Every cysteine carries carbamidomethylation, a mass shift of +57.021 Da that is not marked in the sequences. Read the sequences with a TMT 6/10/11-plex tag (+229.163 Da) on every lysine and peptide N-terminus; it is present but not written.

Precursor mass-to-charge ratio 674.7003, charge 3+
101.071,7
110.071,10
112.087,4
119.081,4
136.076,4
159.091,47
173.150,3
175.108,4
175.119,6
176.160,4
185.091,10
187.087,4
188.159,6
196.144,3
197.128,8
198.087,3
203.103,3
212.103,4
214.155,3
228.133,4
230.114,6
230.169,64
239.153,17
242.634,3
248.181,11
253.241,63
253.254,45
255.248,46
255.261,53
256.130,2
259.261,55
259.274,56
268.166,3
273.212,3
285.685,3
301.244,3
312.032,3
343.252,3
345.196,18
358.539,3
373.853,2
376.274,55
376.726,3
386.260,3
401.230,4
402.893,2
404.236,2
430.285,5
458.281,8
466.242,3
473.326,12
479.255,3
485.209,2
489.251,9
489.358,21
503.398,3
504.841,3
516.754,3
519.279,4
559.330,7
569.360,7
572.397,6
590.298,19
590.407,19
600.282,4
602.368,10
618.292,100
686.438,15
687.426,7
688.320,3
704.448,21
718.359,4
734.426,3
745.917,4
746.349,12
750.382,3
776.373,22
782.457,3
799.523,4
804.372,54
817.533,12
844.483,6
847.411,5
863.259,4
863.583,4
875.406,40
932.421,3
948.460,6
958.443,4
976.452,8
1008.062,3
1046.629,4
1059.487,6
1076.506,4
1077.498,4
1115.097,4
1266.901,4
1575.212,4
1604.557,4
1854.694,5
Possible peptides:
- DGSEWATTQLNTLK, probability 0.99
Chemical formula: C83[13C]8H146N20[15N]2O29
Calculated monoisotopic mass: 2021.0835 Da
Precursor error: -2.2 ppm
Explained intensity: 48%
Protein's organism: Mytilus galloprovincialis
Neutral mass: 2021.079 Da
Order not shown by the fragments: G2-S3
Assignments: 101.071 -> immonium Q, 159.091 -> immonium W, 230.169 -> tag ion, 345.196 -> b1, 376.274 -> y1, 489.251 -> b3, 489.358 -> y2, 572.397 -> y3-H2O, 590.298 -> a4, 590.407 -> y3, 600.282 -> b4-H2O, 618.292 -> b4, 686.438 -> y4-H2O, 687.426 -> y4-NH3, 704.448 -> y4, 776.373 -> a5, 799.523 -> y5-H2O, 804.372 -> b5, 817.533 -> y5, 847.411 -> a6, 875.406 -> b6, 948.460 -> a7, 958.443 -> b7-H2O, 976.452 -> b7, 1046.629 -> y7, 1059.487 -> b8-H2O, 1077.498 -> b8

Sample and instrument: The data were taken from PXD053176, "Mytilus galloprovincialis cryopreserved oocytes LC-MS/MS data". The sample comes from Mytilus galloprovincialis. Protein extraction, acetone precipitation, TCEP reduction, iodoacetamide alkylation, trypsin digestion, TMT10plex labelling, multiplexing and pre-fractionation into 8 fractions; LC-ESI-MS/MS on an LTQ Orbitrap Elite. The proteins underwent trypsin digestion. MS/MS acquired on LTQ Orbitrap Elite.